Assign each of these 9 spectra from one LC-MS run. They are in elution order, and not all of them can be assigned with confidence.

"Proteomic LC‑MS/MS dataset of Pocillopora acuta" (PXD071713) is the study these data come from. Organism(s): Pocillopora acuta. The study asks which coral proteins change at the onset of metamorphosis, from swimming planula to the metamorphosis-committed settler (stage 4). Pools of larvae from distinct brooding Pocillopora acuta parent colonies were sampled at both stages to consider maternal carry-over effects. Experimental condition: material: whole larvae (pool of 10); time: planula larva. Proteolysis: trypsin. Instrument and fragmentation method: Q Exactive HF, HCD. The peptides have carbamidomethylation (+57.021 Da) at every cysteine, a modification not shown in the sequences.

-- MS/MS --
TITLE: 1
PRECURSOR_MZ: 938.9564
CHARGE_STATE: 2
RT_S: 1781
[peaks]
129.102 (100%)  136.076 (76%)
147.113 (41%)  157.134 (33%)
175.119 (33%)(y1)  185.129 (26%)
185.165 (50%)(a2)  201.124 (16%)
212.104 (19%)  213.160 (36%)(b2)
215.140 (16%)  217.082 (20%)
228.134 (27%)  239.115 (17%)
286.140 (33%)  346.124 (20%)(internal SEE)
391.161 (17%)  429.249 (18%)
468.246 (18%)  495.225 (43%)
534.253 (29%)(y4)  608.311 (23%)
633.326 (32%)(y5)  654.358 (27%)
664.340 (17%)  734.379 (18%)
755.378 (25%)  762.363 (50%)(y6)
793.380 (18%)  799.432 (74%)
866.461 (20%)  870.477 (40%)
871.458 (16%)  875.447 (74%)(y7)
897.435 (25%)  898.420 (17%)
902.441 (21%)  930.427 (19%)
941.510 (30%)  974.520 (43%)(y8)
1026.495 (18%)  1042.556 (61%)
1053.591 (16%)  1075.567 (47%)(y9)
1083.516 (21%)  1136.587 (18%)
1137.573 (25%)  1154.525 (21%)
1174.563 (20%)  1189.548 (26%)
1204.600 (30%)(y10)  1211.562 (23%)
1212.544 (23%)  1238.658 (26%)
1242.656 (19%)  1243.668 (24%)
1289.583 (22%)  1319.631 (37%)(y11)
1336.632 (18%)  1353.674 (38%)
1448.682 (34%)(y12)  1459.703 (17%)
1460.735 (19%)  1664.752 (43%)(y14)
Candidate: LVSEEDETVIEVETER [firm, 99%]

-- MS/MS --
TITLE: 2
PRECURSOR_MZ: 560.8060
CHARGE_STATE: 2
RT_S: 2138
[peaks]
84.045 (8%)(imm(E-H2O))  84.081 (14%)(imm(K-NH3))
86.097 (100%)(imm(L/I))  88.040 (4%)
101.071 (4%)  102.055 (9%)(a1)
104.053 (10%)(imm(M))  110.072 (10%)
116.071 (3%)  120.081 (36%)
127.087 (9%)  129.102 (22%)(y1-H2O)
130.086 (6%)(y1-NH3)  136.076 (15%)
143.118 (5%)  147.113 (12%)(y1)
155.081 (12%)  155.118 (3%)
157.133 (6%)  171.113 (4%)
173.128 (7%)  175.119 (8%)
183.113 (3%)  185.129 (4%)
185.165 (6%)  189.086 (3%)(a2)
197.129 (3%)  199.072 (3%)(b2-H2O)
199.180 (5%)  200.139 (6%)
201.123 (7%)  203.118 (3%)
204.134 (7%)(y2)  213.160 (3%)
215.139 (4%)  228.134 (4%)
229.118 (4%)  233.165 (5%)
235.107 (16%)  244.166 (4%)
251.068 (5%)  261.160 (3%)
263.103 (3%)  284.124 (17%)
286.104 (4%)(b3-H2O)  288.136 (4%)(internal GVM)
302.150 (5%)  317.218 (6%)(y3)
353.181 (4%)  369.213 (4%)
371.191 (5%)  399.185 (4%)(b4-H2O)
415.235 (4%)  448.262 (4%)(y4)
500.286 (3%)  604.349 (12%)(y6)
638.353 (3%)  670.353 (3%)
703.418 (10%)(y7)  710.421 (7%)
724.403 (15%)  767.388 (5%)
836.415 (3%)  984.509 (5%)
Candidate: ESSIVGVMLGK isolated at M+1 [firm, 99%]

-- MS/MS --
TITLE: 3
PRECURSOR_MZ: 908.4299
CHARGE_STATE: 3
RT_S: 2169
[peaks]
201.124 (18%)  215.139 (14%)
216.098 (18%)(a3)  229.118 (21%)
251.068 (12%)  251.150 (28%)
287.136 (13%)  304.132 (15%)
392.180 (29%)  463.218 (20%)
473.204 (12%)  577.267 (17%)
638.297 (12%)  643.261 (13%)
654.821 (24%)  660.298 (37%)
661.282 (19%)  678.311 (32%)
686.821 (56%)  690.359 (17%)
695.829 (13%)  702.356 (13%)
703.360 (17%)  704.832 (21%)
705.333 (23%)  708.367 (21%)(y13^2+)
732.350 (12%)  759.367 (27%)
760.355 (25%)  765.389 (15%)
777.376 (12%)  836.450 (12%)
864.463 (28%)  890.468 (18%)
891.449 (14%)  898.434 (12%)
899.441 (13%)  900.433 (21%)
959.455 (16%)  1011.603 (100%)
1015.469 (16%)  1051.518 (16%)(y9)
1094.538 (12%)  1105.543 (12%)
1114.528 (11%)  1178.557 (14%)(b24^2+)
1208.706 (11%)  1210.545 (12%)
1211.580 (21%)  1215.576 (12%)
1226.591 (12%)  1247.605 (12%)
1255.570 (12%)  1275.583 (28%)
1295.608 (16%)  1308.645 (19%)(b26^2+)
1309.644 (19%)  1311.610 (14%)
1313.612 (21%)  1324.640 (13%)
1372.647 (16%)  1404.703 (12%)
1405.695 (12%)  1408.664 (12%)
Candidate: EGGQ[Deamidated]YGLVAACAAGGLGHAMVVERYPS isolated at M+2 [tentative, 40%] or EGGQYGLVAACAAGGLGHAMVVERYPS isolated at M+3 [speculative, 15%] or anything else [tentative, 45%]
The extra dalton could be deamidation or an isotope peak.

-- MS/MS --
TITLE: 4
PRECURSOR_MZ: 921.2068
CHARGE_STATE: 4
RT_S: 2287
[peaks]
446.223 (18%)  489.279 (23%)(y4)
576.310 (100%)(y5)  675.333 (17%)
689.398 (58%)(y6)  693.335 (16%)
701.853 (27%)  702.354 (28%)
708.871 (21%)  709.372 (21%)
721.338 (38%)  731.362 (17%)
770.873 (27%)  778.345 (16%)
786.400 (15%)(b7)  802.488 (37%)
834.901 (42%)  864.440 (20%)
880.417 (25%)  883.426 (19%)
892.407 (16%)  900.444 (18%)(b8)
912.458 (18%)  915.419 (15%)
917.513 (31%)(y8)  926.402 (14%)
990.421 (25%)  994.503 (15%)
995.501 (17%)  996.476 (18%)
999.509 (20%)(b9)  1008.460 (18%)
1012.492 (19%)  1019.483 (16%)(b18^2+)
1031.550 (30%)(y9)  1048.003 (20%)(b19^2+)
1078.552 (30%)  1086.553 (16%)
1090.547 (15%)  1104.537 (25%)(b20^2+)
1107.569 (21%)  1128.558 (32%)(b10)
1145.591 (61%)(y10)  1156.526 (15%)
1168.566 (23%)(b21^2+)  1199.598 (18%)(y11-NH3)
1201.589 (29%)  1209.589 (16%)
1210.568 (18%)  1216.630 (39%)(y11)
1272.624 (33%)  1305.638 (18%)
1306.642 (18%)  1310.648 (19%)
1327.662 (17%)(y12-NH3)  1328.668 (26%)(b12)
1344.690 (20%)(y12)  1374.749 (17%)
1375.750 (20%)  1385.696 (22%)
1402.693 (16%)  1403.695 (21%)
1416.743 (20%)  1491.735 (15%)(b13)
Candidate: SVKDQLDNVETVYKDSTDGLQQANNDLISSQVR isolated at M+2 [firm, 98%]

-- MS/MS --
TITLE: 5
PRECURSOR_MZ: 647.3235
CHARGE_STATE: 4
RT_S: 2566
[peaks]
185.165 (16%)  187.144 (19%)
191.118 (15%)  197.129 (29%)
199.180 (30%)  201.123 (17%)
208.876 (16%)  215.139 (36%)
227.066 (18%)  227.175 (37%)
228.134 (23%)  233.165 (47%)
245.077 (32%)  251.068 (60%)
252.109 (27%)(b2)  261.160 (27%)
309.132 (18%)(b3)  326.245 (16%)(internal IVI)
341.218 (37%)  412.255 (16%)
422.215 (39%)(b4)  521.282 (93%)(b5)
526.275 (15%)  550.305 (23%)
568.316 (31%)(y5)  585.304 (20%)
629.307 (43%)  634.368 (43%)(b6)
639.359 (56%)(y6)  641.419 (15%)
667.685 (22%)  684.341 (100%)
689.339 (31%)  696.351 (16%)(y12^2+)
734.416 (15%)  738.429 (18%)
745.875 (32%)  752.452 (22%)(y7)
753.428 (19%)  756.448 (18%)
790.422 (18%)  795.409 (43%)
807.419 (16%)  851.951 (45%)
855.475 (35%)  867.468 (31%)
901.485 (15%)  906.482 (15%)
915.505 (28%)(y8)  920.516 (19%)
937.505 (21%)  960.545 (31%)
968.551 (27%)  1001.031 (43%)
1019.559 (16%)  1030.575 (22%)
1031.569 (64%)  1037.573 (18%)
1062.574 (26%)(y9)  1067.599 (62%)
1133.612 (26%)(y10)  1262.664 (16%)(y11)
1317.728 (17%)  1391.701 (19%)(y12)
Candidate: NHGIVICGETIEEAFYLAHNAVK isolated at M+1 [firm, 99%]

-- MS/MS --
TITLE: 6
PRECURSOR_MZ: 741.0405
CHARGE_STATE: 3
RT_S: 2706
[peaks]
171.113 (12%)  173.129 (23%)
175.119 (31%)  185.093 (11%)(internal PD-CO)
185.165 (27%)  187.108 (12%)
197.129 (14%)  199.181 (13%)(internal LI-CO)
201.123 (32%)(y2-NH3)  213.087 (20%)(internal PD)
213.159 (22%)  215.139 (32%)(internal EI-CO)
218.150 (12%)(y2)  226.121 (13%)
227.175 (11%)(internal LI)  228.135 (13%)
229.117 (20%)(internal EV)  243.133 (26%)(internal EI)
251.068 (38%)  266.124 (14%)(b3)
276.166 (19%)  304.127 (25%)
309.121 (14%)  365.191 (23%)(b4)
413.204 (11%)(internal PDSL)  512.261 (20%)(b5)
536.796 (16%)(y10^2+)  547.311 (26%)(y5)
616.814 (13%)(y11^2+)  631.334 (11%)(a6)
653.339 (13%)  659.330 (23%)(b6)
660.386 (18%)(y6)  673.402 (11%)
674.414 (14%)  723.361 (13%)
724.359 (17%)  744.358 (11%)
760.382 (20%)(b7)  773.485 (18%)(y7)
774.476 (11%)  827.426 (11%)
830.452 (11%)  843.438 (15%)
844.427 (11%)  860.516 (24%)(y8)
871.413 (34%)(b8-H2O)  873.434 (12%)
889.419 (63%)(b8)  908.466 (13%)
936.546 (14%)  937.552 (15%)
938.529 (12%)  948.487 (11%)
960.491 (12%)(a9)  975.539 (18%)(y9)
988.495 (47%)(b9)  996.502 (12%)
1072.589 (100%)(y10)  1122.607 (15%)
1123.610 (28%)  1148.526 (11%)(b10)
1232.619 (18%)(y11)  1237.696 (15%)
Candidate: GAHVFFTEVCPDSLISEIAK isolated at M+1 [firm, 99%]

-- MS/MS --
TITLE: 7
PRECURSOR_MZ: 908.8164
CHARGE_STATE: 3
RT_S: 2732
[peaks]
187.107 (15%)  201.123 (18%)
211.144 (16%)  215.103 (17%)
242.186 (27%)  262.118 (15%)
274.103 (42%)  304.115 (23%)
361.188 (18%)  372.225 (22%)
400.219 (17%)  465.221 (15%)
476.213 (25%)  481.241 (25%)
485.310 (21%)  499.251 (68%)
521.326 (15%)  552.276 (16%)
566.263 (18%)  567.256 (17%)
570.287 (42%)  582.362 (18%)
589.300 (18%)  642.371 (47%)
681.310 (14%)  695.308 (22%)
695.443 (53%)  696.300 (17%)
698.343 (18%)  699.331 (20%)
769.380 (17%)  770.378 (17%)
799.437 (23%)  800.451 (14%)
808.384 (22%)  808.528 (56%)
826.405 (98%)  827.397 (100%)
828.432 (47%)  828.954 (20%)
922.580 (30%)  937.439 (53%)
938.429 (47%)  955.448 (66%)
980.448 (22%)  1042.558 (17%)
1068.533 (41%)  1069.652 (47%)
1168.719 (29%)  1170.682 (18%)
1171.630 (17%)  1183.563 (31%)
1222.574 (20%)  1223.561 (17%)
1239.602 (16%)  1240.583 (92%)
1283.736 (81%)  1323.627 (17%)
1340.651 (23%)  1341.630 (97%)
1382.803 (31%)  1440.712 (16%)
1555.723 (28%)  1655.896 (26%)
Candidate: unidentified

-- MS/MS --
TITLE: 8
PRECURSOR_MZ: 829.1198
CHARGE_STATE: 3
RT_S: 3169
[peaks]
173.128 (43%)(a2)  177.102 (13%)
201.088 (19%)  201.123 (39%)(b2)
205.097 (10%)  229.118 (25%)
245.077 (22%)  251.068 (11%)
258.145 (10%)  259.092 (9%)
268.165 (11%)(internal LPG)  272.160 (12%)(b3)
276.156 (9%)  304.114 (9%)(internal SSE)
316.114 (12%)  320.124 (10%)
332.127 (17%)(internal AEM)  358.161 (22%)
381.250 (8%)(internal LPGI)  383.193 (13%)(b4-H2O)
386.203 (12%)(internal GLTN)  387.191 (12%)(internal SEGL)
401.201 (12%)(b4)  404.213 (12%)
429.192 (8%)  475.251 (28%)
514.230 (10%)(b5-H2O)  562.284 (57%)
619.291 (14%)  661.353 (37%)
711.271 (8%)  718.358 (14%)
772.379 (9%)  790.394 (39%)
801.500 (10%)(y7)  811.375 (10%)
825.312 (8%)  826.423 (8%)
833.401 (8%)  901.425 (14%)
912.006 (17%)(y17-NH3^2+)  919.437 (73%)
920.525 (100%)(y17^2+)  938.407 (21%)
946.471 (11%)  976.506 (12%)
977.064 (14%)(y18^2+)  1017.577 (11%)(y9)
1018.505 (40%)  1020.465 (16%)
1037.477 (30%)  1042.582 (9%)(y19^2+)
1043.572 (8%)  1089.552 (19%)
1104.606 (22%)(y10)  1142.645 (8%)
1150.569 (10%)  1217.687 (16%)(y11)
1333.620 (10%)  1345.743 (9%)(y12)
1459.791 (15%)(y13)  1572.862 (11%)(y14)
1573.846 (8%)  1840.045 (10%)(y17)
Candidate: SIAEMLPGILNQLSSEGLTNLRK isolated at M+1 [firm, 99%]

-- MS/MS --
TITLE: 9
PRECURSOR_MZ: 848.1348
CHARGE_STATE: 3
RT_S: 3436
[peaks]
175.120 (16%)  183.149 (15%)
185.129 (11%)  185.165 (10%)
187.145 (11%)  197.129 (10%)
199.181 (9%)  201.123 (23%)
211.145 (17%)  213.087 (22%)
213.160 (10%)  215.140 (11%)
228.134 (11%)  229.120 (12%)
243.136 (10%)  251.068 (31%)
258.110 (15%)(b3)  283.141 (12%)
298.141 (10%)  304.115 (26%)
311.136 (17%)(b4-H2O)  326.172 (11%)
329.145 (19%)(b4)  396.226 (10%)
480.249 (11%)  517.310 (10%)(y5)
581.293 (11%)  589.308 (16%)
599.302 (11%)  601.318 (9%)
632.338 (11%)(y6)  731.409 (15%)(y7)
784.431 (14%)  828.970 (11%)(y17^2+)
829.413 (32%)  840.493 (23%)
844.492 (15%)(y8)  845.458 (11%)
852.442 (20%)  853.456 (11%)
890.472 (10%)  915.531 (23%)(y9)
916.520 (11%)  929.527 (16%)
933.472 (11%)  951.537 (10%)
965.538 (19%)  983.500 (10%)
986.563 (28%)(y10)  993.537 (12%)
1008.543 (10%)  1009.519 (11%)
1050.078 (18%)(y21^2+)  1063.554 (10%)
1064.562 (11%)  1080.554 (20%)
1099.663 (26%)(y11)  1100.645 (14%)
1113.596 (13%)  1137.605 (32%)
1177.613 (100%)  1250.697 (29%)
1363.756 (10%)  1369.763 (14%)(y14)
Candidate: EGAAINQSLSSLGNVIAALVDKANGK isolated at M+2 [good, 90%]